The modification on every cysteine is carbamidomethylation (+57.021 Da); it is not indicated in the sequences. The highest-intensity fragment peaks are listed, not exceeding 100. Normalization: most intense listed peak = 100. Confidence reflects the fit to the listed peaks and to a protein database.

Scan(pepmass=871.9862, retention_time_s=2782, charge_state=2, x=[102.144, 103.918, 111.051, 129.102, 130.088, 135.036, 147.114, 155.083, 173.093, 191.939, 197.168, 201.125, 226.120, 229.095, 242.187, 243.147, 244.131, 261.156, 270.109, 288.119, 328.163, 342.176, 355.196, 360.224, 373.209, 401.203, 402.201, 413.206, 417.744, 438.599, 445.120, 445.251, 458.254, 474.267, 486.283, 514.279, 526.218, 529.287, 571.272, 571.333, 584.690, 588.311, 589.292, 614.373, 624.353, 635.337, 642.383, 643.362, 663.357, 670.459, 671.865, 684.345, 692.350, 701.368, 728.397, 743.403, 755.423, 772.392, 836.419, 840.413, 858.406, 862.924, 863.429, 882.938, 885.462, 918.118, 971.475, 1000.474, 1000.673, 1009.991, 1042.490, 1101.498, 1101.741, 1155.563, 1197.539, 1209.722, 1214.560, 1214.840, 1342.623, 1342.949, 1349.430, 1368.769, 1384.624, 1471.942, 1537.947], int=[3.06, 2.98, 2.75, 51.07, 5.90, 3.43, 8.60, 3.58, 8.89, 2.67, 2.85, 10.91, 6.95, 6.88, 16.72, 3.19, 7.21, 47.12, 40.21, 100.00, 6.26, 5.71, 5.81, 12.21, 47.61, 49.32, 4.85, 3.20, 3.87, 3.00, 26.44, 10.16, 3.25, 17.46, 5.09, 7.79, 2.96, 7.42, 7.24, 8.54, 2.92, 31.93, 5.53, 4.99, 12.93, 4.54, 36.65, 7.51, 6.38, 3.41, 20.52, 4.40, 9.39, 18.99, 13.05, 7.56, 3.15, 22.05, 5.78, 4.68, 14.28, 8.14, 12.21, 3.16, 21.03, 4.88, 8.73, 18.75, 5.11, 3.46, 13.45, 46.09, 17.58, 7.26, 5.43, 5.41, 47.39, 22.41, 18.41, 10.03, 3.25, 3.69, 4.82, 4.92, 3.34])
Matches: {"ATDIKLTDLAINNVNK": "uncertain", "ATDIKLTDLALNNVNK": "uncertain"}
Leucine and isoleucine cannot be told apart here.
Marked peaks for the first candidate:
  288.119 b3
  129.102 y1-H2O
  401.203 b4
  373.209 a4
  261.156 y2
  270.109 b3-H2O
  642.383 b6
  588.311 y5
  671.865 y12++
  701.368 y6
  474.267 y4
  242.187 internal-IK
  624.353 b6-H2O
  360.224 y3
  692.350 b13++
  173.093 b2
  147.114 y1
  743.403 b7
  529.287 b5
  571.272 y5-NH3
  244.131 y2-NH3
  229.095 internal-NN
  663.357 y12-NH3++
  328.163 internal-NNV
  130.088 y1-NH3
  342.176 internal-INN
  486.283 b9++
  402.201 b4 iso1
  840.413 b8-H2O
  635.337 b12++
  684.345 y6-NH3
  155.083 b2-H2O
  458.254 internal-TDIK
  243.147 y2-H2O
  755.423 y7-NH3

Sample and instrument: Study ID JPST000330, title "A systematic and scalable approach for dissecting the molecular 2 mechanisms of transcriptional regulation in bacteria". The sample was sourced from Escherichia coli. The digest was prepared with trypsin. Fragment spectra were generated by HCD and measured on LTQ Orbitrap Elite.